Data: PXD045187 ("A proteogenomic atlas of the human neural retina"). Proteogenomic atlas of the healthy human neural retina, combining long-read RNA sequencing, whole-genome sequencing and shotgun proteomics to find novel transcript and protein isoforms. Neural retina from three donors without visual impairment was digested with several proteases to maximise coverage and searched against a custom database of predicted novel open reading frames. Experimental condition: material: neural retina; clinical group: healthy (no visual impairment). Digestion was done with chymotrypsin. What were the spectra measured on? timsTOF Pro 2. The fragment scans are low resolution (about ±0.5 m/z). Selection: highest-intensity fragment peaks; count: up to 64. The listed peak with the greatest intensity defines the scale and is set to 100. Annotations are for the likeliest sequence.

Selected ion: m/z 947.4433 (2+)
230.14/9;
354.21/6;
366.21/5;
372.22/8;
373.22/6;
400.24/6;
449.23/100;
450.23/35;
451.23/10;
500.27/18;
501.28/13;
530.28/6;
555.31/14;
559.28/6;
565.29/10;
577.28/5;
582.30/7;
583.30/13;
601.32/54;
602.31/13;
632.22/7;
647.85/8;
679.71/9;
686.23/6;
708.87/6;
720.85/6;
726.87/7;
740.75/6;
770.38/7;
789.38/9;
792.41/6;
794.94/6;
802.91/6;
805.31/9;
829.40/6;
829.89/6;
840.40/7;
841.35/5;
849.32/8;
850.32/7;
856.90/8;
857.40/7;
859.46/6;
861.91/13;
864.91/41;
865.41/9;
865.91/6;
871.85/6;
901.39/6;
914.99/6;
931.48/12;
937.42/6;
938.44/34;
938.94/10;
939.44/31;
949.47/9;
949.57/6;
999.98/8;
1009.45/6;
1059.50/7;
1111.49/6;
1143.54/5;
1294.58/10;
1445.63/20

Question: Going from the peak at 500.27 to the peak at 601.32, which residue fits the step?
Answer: Difference 101.05, in line with threonine (T) (residue mass 101.05).

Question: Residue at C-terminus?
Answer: F, phenylalanine.

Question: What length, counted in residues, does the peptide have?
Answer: 19 residues long.

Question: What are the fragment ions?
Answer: 449.23 y4, 577.28 y5 +Q, 555.31 y10 2+, 372.22 b4, 500.27 b6 +GA, 601.32 b7 +T, 1143.54 b12, 1445.63 b15 +SSQ, 829.40 b17 2+ +PD, 864.91 b18 2+ +A, 559.28 y5-H2O, 354.21 b4-H2O, 583.30 b7-H2O, 938.44 precursor-H2O 2+, 450.23 y4 M+1, 602.31 b7 M+1

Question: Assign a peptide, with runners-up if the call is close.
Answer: TAAQGATPSTKESSQPDAF, confident

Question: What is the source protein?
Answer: Nuclear pore complex protein Nup214 (NUP214, P35658), residues 1237 to 1255.